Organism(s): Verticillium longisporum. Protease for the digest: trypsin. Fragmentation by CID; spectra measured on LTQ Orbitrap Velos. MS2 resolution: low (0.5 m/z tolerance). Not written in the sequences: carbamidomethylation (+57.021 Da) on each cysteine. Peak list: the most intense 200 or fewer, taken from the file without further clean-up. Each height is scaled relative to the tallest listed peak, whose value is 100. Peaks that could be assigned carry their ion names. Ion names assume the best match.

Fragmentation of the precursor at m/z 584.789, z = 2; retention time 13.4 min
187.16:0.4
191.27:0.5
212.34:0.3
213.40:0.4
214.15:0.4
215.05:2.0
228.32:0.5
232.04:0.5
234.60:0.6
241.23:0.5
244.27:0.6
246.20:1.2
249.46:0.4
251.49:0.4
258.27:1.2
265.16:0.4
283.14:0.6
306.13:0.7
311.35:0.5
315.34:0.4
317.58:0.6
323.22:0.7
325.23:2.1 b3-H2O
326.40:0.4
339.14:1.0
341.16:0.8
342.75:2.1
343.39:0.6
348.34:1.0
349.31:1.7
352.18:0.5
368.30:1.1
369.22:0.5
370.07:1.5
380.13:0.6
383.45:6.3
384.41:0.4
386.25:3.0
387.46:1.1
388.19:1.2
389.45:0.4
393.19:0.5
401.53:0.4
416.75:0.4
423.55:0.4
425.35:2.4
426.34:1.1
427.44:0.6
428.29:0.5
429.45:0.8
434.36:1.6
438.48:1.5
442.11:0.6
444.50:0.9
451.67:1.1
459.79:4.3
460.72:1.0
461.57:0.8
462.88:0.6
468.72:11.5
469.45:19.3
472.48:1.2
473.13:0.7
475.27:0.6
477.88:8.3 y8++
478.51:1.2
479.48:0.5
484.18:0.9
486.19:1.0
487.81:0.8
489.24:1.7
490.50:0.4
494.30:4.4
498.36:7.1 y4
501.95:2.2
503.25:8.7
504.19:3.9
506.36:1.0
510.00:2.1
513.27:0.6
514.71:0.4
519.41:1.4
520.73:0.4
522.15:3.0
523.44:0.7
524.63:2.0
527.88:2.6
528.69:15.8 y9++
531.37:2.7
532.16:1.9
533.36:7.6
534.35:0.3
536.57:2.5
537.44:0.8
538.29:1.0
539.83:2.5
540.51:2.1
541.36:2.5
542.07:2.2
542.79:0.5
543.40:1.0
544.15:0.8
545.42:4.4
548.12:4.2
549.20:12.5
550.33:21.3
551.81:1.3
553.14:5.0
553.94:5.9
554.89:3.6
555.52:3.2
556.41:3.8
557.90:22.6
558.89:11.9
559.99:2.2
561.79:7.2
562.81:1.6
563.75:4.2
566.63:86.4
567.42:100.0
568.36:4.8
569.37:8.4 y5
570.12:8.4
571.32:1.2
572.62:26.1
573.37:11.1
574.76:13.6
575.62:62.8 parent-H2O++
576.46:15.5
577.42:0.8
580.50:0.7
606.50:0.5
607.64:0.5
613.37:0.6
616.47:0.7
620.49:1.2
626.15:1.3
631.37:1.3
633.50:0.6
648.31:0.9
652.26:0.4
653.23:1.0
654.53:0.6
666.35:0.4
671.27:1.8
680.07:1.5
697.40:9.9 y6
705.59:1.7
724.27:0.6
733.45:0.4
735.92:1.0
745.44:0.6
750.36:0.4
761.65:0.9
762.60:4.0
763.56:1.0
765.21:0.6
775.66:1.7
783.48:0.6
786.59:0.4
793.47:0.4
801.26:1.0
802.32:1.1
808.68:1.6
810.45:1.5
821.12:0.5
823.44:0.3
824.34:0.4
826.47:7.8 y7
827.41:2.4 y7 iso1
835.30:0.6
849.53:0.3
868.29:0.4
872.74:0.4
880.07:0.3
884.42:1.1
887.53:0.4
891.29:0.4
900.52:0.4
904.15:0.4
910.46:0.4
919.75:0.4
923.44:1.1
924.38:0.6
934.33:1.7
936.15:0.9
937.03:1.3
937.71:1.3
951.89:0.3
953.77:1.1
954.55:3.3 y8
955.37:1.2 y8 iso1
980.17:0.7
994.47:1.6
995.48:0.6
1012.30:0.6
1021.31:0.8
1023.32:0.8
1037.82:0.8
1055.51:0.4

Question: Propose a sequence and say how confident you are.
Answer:
1) ITQEQADHAR 99%